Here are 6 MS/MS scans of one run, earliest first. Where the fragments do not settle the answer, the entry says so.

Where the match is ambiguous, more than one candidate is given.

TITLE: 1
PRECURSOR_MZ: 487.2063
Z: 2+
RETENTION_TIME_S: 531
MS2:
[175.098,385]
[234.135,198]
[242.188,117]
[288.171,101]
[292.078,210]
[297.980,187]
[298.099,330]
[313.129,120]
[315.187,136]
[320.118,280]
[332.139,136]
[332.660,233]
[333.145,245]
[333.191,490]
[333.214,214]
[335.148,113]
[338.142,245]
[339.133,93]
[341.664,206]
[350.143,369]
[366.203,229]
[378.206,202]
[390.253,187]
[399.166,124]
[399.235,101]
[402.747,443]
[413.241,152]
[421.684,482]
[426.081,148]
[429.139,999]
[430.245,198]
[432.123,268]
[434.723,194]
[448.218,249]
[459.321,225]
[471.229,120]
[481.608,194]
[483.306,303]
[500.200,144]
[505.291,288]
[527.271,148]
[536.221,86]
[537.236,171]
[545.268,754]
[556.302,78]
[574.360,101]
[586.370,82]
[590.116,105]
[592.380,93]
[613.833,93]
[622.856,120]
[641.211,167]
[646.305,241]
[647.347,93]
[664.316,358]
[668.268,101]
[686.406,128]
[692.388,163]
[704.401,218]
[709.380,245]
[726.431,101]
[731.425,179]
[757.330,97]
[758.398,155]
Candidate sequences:
#1 MC[+57.0215]HPDWK (98%)
Modified residues: carbamidomethylation on C2 | Matched intensity: 35%
Annotated peaks:
333.191,y2
448.218,y3
545.268,y4
341.664,y5²⁺
421.684,y6²⁺
292.078,b2
429.139,b3
641.211,b5
527.271,y4-H2O
664.316,y5-H2O
332.660,y5-H2O²⁺
350.143,HPD internal
399.166,PDW internal
536.221,HPDW internal

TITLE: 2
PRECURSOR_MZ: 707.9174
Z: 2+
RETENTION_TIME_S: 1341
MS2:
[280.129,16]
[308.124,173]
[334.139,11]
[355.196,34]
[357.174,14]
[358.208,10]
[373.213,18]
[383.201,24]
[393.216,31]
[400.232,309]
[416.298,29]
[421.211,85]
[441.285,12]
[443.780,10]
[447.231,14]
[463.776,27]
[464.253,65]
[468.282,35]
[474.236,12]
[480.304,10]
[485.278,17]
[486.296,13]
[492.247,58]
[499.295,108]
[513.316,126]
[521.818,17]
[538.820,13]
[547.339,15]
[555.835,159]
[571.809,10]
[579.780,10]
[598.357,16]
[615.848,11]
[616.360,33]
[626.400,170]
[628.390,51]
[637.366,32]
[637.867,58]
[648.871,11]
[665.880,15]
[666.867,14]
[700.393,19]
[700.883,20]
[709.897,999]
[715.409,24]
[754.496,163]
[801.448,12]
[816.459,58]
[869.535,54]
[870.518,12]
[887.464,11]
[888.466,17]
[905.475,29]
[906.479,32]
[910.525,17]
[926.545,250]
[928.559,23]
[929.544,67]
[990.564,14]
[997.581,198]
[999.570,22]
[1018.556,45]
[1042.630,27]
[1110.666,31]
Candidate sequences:
#1 IASTILTSPDLRK (90%)
Modified residues: none | Matched intensity: 13% | Protein's organism: Ovis aries
Annotated peaks:
416.298,y3
628.390,y5
715.409,y6
358.208,y6²⁺
816.459,y7
929.544,y8
1042.630,y9
521.818,y9²⁺
615.848,y11²⁺
373.213,b4
486.296,b5
513.316,y4-H2O
355.196,b4-H2O
468.282,b5-H2O

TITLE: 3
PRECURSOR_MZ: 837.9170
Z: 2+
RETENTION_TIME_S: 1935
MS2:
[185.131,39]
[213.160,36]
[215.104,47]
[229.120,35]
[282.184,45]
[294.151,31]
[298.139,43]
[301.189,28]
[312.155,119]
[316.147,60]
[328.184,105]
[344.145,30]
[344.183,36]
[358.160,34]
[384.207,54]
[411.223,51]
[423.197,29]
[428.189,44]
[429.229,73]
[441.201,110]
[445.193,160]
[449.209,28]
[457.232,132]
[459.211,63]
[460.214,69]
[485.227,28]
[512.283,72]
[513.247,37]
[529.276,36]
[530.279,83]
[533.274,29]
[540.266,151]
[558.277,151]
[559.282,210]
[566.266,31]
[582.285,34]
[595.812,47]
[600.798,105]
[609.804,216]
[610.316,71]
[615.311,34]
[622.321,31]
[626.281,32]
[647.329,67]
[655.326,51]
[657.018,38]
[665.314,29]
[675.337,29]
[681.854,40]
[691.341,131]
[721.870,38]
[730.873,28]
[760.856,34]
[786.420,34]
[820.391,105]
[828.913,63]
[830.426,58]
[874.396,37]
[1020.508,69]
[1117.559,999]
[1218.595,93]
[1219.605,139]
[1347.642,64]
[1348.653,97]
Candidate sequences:
#1 VDIETPSLEGTMTGPK (99%)
Modified residues: none | Matched intensity: 65%
Annotated peaks:
301.189,y3
533.274,y5
691.341,y7
820.391,y8
1020.508,y10
1117.559,y11
559.282,y11²⁺
1218.595,y12
609.804,y12²⁺
1347.642,y13
730.873,y14²⁺
215.104,b2
328.184,b3
457.232,b4
558.277,b5
655.326,b6
600.798,y12-H2O²⁺
665.314,y13-H2O²⁺
721.870,y14-H2O²⁺
540.266,b5-H2O
530.279,a5
828.913,precursor-H2O²⁺
229.120,DI internal
344.183,IET internal
358.160,DIE internal
459.211,DIET internal
1219.605,y12+i
1348.653,y13+i

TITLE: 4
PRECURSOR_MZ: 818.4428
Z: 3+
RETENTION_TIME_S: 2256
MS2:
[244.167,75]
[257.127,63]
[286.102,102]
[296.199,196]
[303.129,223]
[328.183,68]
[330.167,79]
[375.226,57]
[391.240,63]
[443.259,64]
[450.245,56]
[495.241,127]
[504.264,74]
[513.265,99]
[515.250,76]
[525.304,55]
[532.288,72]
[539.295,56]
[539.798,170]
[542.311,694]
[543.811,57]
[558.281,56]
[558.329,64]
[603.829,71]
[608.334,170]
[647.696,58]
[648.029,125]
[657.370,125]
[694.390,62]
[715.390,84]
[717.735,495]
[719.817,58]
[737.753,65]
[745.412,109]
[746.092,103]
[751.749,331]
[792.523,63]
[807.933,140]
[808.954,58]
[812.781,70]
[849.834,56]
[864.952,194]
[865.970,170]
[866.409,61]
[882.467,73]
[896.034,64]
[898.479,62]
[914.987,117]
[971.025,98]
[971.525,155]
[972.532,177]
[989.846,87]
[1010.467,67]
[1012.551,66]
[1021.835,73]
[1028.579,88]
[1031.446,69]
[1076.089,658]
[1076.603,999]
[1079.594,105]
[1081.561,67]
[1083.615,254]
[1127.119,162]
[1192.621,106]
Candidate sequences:
#1 SNTPILVDGKDVMPEVNRVLEK (60%)
Annotated peaks:
1083.615,y9
542.311,y9²⁺
657.370,y11²⁺
864.952,y15²⁺
971.025,y17²⁺
1076.089,y19²⁺
717.735,y19³⁺
303.129,b3
513.265,b5
286.102,b3-NH3
608.334,b6-H2O
971.525,y17²⁺+i

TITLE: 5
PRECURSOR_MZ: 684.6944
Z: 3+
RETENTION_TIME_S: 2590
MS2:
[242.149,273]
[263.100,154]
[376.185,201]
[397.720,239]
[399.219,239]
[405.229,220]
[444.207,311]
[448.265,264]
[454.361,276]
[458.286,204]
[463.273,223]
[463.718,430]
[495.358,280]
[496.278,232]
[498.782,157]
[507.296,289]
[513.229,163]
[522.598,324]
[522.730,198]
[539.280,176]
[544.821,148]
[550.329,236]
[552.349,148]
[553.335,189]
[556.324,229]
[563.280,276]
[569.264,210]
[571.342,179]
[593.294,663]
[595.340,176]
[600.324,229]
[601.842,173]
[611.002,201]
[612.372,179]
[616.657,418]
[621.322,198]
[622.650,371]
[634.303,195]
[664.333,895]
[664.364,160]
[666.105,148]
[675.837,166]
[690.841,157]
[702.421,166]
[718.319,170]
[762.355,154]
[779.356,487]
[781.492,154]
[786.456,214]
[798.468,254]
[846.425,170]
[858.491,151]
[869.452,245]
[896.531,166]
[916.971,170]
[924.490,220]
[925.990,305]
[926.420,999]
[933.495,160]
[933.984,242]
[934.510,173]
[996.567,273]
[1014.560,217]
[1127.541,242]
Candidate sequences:
#1 SVQELKLQSLFDAPDFSK (90%)
Modified residues: none | Matched intensity: 32%
Annotated peaks:
593.294,y5
664.333,y6
779.356,y7
926.420,y8
463.718,y8²⁺
869.452,y15²⁺
933.495,y16²⁺
444.207,b4
798.468,b7
675.837,y12-NH3²⁺
924.490,y16-H2O²⁺
539.280,b5-H2O
376.185,LFD internal

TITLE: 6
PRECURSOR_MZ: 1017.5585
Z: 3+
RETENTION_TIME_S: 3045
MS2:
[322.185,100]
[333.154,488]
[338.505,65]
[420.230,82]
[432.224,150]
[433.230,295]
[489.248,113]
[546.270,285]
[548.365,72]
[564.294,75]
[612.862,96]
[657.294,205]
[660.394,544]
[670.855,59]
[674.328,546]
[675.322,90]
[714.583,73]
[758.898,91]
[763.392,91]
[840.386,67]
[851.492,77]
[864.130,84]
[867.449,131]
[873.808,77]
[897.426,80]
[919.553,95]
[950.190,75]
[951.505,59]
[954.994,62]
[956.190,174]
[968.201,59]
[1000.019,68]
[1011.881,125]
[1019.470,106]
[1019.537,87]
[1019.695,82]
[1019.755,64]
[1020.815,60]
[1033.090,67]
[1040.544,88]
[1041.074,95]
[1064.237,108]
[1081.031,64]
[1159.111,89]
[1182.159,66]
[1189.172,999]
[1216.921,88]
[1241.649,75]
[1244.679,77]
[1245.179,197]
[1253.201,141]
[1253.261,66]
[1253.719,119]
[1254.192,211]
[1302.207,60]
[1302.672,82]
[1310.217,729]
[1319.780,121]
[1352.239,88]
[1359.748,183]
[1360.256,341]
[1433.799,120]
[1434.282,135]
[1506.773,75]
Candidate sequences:
#1 NAFVNQPTVELHPNGLPPSYTIILLFR (90%)
Modified residues: none | Matched intensity: 57%
Annotated peaks:
322.185,y2
548.365,y4
1319.780,y11
660.394,y11²⁺
1189.172,y21²⁺
1253.201,y22²⁺
1310.217,y23²⁺
1359.748,y24²⁺
333.154,b3
432.224,b4
546.270,b5
674.328,b6
1244.679,y22-NH3²⁺
657.294,b6-NH3
954.994,b18-NH3²⁺
1011.881,precursor-NH3³⁺
489.248,FVNQ internal
1245.179,y22-NH3²⁺+i
1360.256,y24²⁺+i

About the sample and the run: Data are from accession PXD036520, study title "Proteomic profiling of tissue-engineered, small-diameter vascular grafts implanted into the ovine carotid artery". Sample origin: Ovis aries. The enzyme used for digestion was trypsin. MS instrument: timsTOF Pro.